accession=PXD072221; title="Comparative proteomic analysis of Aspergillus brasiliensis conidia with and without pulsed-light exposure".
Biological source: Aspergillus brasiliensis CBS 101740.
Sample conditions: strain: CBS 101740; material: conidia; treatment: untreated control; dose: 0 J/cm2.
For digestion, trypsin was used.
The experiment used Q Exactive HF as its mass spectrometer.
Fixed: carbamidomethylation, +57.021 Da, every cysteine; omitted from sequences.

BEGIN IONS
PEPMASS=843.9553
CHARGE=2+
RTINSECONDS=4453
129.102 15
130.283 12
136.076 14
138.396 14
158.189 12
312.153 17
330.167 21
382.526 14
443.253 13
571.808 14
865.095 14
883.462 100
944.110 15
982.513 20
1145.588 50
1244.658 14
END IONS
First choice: LDTLVYVPLPDQASR - 0.90
Modified residues: none
Elemental formula: C76H123N19O24
Theoretical neutral mass: 1685.8988 Da
Precursor mass error: -1.7 ppm
Stretches of unproven order: L1-T3, P8-R15
Explained peaks: 883.462: y8, 982.513: y9, 1145.588: y10, 1244.658: y11, 330.167: b3, 443.253: b4, 312.153: b3-H2O, 136.076: Y immonium